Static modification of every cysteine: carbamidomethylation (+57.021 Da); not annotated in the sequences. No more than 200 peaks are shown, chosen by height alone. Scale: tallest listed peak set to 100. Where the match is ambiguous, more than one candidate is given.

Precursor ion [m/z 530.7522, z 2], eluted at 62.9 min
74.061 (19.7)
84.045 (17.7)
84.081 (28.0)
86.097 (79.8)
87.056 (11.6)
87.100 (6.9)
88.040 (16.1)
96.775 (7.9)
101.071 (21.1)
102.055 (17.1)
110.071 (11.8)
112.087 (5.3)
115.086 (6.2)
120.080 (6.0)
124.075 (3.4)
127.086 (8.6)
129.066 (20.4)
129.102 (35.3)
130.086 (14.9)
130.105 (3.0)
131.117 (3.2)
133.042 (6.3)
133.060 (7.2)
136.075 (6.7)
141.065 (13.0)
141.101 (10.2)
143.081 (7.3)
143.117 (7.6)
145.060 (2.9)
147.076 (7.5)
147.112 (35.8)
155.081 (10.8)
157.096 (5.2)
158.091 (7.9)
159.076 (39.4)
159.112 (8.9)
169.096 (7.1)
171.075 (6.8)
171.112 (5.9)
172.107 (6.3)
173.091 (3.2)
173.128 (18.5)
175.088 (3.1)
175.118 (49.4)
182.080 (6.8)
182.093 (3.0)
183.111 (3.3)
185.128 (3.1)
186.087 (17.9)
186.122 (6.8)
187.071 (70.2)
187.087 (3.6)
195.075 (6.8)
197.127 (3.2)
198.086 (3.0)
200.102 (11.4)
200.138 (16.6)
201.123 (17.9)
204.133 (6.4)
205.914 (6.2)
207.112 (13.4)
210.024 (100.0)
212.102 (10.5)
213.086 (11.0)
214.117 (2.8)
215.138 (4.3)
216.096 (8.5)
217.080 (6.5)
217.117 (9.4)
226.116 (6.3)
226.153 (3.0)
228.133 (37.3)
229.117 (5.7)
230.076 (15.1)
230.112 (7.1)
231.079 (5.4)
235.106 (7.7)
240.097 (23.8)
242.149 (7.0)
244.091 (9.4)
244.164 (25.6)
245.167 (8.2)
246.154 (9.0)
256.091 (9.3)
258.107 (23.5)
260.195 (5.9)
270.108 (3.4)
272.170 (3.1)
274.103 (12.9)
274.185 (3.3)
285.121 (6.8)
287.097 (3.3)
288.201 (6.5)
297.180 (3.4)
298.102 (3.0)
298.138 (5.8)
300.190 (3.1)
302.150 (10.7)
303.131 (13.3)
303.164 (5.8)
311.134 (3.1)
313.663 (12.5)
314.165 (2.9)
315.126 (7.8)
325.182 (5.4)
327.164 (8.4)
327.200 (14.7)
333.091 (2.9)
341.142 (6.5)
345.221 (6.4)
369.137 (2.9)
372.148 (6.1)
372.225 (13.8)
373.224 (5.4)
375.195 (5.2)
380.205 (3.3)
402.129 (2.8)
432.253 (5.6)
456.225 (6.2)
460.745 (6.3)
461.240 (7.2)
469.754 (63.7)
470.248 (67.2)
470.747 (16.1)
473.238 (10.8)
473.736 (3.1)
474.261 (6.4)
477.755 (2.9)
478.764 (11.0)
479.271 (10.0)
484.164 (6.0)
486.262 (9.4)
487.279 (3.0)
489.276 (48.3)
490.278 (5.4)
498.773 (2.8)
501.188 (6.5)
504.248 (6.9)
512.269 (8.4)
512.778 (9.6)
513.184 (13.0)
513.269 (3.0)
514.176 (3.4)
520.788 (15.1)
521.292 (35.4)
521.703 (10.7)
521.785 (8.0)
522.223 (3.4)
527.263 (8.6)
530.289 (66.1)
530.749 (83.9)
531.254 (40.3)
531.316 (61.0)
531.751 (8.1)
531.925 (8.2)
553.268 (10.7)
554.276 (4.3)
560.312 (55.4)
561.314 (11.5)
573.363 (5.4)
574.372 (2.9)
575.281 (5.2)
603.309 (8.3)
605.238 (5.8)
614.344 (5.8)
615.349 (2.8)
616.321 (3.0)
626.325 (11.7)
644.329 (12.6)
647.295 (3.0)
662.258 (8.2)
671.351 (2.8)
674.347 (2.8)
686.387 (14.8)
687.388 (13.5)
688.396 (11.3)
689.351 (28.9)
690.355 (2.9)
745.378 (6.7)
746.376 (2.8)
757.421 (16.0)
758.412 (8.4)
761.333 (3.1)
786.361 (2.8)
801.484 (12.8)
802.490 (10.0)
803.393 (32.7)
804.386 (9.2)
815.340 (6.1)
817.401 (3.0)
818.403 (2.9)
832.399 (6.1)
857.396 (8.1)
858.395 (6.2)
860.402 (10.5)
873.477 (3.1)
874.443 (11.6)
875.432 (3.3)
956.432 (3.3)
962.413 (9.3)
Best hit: DAANEAGSAVR
Probability correct: 99%
Modifications: none; Formula: C41H69N15O18; Precursor mass error: -4.4 ppm; Explained intensity: 27%; Bonds covered: 10 of 10; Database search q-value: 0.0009; Observed mass: 1059.490 Da; Order taken from the database: none
Fragment annotation: 84.045 imm(E-H2O); 87.056 imm(N); 88.040 a1; 102.055 imm(E); 112.087 imm(R-NH3); 158.091 y1-NH3; 159.076 a2; 175.118 y1; 187.071 b2; 198.086 int. AGS-H2O; 216.096 int. AGS; 230.112 a3; 240.097 b3-H2O; 258.107 b3; 274.185 y2; 315.126 int. ANE; 345.221 y3; 372.148 b4; 432.253 y4; 473.238 y10++; 473.736 y10++ isotope; 484.164 b5-NH3; 489.276 y5; 490.278 y5 isotope; 501.188 b5; 530.749 precursor++; 531.254 precursor++ isotope; 531.751 precursor++ 2nd isotope; 560.312 y6; 561.314 y6 isotope; 689.351 y7; 690.355 y7 isotope; 803.393 y8

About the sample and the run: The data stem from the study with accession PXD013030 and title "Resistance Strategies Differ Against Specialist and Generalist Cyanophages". Recorded for this sample: organism: Synechococcus; treatment: cyanophage infection. Proteins were proteolysed with trypsin. Precursors were fragmented using HCD; instrument: Q Exactive.